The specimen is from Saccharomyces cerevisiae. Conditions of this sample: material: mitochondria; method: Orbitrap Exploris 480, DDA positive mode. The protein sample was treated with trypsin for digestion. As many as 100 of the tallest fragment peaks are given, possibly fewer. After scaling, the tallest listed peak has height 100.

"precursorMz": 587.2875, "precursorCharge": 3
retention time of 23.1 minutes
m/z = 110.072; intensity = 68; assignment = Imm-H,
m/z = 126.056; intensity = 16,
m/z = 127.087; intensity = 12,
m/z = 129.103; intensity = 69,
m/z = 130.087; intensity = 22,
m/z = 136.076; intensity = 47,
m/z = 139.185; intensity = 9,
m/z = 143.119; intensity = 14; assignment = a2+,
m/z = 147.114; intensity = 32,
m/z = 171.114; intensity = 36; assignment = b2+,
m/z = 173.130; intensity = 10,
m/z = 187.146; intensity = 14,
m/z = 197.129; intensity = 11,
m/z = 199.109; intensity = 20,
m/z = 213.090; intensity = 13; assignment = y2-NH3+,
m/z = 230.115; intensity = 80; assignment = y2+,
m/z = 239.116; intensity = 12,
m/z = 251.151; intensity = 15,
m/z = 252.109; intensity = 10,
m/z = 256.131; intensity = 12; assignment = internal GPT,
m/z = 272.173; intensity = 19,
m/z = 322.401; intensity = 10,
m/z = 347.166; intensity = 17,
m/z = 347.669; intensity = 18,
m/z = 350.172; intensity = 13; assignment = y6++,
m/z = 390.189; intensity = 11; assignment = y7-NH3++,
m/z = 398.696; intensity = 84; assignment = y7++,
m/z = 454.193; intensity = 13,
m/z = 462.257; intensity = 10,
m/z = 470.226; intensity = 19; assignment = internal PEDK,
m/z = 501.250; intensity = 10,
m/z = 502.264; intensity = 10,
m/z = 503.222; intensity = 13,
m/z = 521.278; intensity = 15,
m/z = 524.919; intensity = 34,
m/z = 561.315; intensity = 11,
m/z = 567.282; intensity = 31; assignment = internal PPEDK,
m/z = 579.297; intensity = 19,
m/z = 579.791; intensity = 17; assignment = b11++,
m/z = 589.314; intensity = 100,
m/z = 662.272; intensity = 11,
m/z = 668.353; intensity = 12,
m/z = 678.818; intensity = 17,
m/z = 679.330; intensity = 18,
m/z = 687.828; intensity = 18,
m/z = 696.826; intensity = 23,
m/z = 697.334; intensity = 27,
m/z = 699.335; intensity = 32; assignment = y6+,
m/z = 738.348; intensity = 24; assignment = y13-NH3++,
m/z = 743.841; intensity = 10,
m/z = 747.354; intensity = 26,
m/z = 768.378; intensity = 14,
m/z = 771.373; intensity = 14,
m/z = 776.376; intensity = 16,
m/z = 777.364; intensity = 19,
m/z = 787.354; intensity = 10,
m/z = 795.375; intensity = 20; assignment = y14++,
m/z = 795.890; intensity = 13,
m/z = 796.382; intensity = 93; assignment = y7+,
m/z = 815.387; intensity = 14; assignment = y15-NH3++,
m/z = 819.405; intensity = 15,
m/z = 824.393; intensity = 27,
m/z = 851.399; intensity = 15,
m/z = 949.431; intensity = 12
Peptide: LGPTLEDHTPPEDKPN
Confidence in the match: 0.65
Close rivals: something unlisted (0.35)
Precursor neutral mass: 1758.841 Da